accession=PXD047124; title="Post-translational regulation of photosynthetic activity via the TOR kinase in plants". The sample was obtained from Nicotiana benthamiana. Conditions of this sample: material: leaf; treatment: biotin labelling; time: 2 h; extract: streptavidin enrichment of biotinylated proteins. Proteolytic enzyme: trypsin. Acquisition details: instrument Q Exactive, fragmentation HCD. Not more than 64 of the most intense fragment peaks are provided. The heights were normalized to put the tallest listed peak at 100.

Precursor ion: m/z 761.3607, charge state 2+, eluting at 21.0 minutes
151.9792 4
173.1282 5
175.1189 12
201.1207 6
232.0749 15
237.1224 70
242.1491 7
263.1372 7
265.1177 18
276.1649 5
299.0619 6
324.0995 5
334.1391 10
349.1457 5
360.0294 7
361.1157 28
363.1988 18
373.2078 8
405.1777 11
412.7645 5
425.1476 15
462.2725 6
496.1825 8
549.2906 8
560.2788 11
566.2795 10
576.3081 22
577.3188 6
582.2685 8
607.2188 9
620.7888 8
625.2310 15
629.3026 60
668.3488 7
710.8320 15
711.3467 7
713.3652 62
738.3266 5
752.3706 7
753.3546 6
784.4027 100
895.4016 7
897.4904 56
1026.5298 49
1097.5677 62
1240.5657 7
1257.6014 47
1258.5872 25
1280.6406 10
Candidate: TYC[Carbamidomethyl]AEIAHNVSTR
Confidence in the match: confident, 99%
Modifications: carbamidomethylation on C3
Formula: C63H100N20O22S
Share of listed intensity explained: 79%
Bond coverage: 12 of 12
Measured neutral mass: 1520.707 Da
Order not fixed by the main ion series: none
Peak annotations: 175.1189 is y1+, 232.0749 is internal C[Carbamidomethyl]A, 237.1224 is a2+, 265.1177 is b2+, 276.1649 is y2+, 324.0995 is internal YC[Carbamidomethyl], 361.1157 is internal C[Carbamidomethyl]AE, 363.1988 is y3+, 425.1476 is b3+, 462.2725 is y4+, 496.1825 is b4+, 549.2906 is y10++, 576.3081 is y5+, 607.2188 is b5-H2O+, 620.7888 is y11-NH3++, 625.2310 is b5+, 629.3026 is y11++, 710.8320 is y12++, 713.3652 is y6+, 784.4027 is y7+, 897.4904 is y8+, 1026.5298 is y9+, 1097.5677 is y10+, 1240.5657 is y11-NH3+, 1257.6014 is y11+